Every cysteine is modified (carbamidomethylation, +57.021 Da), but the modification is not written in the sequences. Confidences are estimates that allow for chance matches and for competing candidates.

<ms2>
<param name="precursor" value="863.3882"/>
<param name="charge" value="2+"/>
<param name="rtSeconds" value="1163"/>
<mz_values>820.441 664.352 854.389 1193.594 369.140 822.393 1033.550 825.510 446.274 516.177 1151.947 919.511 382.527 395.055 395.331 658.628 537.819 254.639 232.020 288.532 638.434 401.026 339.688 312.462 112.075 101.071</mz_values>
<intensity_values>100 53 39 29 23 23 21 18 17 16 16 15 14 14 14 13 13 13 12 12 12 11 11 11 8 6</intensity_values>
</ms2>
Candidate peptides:
1. QEQM[Oxidation]CNVGVSMGLTR: strong
Molecular formula: C67H116N22O25S3
Mass error: -1.5 ppm
Share of listed intensity explained: 60%
Cleavages seen: 6 of 14
From protein: Guanine nucleotide-binding protein-like 3 (GNL3, Q9BVP2)
Taxon: Homo sapiens
Observed mass: 1724.762 Da
Stretches of unproven order: Q1-M4, G8-V9, S10-M11, G12-R15
Peak assignments:
- 446.274: y4
- 664.352: y6
- 820.441: y8
- 919.511: y9
- 1033.550: y10
- 1193.594: y11
- 369.140: b3-NH3
- 516.177: b4-NH3
- 101.071: a1
- 854.389: prec-H2O++

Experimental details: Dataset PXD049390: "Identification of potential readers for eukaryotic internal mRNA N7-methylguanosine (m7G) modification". Origin (species): Homo sapiens. Conditions of this sample: strain: HepG2; material: cell lysate; extract: biotinylated RNA probe streptavidin pull-down; fraction: gel band 05. Digestion protease: trypsin. Which instrument? Orbitrap Fusion Lumos.